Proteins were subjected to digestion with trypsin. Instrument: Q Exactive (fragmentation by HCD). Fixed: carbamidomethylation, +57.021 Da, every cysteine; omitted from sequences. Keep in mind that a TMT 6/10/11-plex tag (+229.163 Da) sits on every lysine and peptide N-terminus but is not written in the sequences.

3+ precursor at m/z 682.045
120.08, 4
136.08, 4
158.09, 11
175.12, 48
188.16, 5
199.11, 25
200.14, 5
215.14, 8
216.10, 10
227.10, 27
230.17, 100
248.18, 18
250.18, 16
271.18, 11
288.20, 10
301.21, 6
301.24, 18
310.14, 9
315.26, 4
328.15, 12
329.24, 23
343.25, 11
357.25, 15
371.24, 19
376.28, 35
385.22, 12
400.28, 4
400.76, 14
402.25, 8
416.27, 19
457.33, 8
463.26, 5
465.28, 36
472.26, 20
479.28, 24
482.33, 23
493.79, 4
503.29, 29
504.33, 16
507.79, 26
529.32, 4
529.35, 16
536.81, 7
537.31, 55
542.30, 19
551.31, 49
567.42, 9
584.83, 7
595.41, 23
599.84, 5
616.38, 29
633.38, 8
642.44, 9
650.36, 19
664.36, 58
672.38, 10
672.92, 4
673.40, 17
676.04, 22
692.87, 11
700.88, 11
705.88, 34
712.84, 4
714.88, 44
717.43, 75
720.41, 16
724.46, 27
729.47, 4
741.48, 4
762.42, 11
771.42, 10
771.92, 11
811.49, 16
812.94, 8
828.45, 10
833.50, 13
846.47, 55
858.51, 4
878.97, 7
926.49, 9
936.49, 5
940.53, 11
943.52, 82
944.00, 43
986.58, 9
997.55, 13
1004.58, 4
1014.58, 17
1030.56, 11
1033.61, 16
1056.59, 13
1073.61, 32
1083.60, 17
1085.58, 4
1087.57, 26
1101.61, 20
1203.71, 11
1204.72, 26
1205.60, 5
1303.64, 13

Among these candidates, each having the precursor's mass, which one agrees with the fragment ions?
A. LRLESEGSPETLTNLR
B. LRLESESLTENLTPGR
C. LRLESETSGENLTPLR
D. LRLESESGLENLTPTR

Candidate A: LRLESEGSPETLTNLR. Matched b and y ions: 26 for A, 8 for B, 10 for C and 13 for D.

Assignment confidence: 0.99
Annotated peaks: 158.09 -> y1-NH3, 175.12 -> y1, 199.11 -> PE-CO internal, 215.14 -> TL internal, 216.10 -> TN internal, 227.10 -> PE internal, 230.17 -> intact tag, 250.18 -> b2²⁺, 271.18 -> y2-NH3, 288.20 -> y2, 310.14 -> PET-H2O internal, 315.26 -> a1, 328.15 -> PET internal, 343.25 -> b1, 371.24 -> b4²⁺, 385.22 -> y3-NH3, 402.25 -> y3, 463.26 -> y8-H2O²⁺, 472.26 -> y8²⁺, 479.28 -> b6²⁺, 482.33 -> b2-NH3, 503.29 -> y4, 507.79 -> b7²⁺, 542.30 -> b8-H2O²⁺, 551.31 -> b8²⁺, 595.41 -> b3-NH3, 599.84 -> b9²⁺, 616.38 -> y5, 664.36 -> b10²⁺, 676.04 -> prec-H2O³⁺, 705.88 -> b11-H2O²⁺, 714.88 -> b11²⁺, 717.43 -> y6, 724.46 -> b4-NH3, 741.48 -> b4, 762.42 -> b12-H2O²⁺, 771.42 -> b12²⁺, 771.92 -> b12²⁺+i, 811.49 -> b5-NH3, 812.94 -> b13-H2O²⁺, 828.45 -> y7-H2O, 846.47 -> y7, 878.97 -> b14²⁺, 926.49 -> y8-NH3, 940.53 -> b6-NH3, 943.52 -> y8, 986.58 -> a7, 997.55 -> b7-NH3, 1014.58 -> b7, 1030.56 -> y9, 1073.61 -> a8, 1083.60 -> b8-H2O, 1087.57 -> y10, 1101.61 -> b8, 1303.64 -> y12